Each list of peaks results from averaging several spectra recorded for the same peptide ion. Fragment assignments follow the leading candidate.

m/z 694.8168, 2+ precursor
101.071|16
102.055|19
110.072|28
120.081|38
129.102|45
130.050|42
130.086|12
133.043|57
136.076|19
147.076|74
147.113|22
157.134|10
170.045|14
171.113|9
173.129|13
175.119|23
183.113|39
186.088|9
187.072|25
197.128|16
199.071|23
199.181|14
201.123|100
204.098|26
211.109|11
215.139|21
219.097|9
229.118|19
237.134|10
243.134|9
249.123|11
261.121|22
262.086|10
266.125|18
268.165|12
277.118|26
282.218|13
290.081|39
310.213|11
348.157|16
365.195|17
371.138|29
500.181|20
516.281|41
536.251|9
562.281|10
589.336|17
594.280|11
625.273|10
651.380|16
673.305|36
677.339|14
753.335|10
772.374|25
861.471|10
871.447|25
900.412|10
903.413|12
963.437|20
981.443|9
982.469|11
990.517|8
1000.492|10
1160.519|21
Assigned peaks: 147.076: y1 +Q; 204.098: y2 +G; 261.121: y3 +G; 536.251: y5 +QF; 673.305: y6 +H; 772.374: y7 +V; 871.447: y8 +V; 1000.492: y9 +E; 1160.519: y10 +C[Carbamidomethyl]; 229.118: b2 +EV; 981.443: b8; 130.050: y1-NH3; 186.088: y2-H2O; 187.072: y2-NH3; 982.469: y9-H2O; 211.109: b2-H2O; 371.138: b3-H2O; 500.181: b4-H2O; 963.437: b8-H2O; 102.055: a1; 201.123: a2; 237.134: internal VH; 262.086: internal C[Carbamidomethyl]E-CO; 266.125: internal HQ; 290.081: internal C[Carbamidomethyl]E; 365.195: internal VHQ; 101.071: immonium Q; 110.072: immonium H; 120.081: immonium F; 133.043: immonium C(cam)
Proposed peptides:
1. EVC[Carbamidomethyl]EVVHQFGGQ (confidence 0.99)
PTMs: carbamidomethylation on C3
Calculated mass: 1387.6190 Da
Backbone bonds with an ion: 10 of 11
Protein's organism: Escherichia coli

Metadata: Sample: Escherichia coli. How were the ions fragmented? By HCD.